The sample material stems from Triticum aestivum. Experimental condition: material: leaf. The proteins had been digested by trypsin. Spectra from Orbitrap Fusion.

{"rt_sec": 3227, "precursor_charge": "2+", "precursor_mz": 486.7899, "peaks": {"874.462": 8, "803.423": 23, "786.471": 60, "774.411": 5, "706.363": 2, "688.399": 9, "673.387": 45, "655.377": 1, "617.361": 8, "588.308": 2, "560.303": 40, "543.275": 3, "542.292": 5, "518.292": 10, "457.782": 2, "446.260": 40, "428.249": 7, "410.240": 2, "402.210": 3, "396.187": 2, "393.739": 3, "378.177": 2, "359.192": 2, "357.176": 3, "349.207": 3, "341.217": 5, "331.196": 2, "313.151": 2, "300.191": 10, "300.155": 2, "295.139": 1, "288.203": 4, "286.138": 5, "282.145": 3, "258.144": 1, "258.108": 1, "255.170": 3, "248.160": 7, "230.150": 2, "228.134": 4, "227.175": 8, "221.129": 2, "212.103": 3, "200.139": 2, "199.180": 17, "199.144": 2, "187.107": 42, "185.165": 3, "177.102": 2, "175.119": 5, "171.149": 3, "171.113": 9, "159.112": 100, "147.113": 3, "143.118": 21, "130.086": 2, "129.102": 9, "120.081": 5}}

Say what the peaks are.
129.102 -> y1-18, 130.086 -> y1-17, 147.113 -> y1, 159.112 -> a2, 187.107 -> b2, 199.180 -> internal-II-28, 200.139 -> internal-IN-28, 212.103 -> internal-NP, 227.175 -> internal-II, 228.134 -> internal-IN, 230.150 -> y2-18, 248.160 -> y2, 282.145 -> internal-PTT-18, 295.139 -> internal-NPT-18, 300.155 -> internal-PTT, 300.191 -> b3, 313.151 -> internal-NPT, 331.196 -> y3-18, 341.217 -> internal-IIN, 349.207 -> y3, 393.739 -> y7^2, 428.249 -> y4-18, 446.260 -> y4, 542.292 -> y5-18, 543.275 -> y5-17, 560.303 -> y5, 655.377 -> y6-18, 673.387 -> y6, 786.471 -> y7

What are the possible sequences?
* SVIINPTTK (0.99)

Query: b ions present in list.
b2 and b3.

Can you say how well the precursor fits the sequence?
Referenced to the computed m/z of 486.7898, the error is +0.1 ppm.